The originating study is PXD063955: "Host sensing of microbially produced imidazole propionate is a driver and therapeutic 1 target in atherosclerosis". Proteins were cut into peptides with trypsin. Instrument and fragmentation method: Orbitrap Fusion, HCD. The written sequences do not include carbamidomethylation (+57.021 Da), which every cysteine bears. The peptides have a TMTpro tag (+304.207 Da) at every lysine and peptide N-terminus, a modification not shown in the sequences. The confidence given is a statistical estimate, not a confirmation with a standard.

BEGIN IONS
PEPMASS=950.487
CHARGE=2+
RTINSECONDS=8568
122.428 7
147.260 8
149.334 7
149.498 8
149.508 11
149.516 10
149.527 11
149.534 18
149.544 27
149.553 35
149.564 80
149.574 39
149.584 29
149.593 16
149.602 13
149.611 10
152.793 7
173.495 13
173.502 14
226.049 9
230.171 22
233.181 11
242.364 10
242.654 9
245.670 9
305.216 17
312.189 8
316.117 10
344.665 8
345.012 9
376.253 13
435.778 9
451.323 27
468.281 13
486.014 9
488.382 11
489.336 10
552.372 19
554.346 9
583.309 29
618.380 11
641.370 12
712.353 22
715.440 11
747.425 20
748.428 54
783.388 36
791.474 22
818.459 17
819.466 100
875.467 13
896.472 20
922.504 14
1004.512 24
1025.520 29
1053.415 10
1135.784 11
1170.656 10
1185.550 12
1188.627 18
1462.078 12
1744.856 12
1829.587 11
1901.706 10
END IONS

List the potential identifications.
YDEAIECYTK 99%

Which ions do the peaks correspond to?
305.216  whole tag
316.117  int DEA
451.323  y1
468.281  b1
552.372  y2
583.309  b2
712.353  b3
715.440  y3
783.388  b4
875.467  y4
896.472  b5
1004.512  y5
1025.520  b6
1185.550  b7
1188.627  y7

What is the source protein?
RNA polymerase II-associated protein 3 (Rpap3, Q9D706), residues 150 to 159.

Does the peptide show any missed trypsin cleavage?
No missed sites.

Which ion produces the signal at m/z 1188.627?
The peak at m/z 1188.627 is y7: the last 7 residues (AIECYTK), charge 1+.